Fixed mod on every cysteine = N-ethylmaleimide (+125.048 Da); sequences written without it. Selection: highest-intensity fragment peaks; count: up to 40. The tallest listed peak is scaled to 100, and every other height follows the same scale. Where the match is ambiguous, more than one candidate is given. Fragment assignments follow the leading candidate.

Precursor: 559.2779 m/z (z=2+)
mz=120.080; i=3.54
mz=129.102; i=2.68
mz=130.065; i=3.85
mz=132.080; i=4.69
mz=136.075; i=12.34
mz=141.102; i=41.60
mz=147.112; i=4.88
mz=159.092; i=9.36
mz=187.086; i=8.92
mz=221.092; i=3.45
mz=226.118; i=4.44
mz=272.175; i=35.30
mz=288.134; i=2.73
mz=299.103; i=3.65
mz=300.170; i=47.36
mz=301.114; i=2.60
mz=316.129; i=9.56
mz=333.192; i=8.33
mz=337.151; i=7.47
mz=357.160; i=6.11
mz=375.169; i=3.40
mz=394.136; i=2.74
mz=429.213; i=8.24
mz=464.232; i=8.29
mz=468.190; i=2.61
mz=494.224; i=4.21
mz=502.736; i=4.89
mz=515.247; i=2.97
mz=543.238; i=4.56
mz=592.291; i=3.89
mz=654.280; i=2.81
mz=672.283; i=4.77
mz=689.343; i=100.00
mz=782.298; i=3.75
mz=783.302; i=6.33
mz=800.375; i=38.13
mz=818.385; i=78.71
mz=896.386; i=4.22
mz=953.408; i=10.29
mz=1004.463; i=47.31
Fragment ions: 689.343 y5 | 818.385 y6 | 300.170 b2 | 1004.463 y7 | 800.375 y6-H2O | 272.175 a2 | 316.129 internal-WE | 159.092 immonium W | 333.192 y2 | 464.232 y3 | 429.213 b3 | 357.160 internal-PQM | 502.736 y7^2 | 147.112 y1 | 543.238 internal-PQMW | 226.118 internal-PQ | 494.224 y7-NH3^2 | 592.291 y4 | 288.134 y4-NH3^2 | 129.102 y1-H2O
Top hit: IWEPQMWK
Probability: 0.99
Other candidates: none close
Molecular formula: C54H76N12O12S
Calculated monoisotopic mass: 1116.5426 Da
Mass error: -1.2 ppm
Bonds covered: 7 of 7
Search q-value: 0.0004

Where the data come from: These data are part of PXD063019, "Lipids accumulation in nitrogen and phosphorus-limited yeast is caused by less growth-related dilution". Organisms in this study: Yarrowia lipolytica and Rhodotorula toruloides. The sample: strain: IFO0880; material: cells; method: label-free data-dependent acquisition, Orbitrap Fusion Lumos. The digestion used trypsin. MS/MS fragmentation: HCD.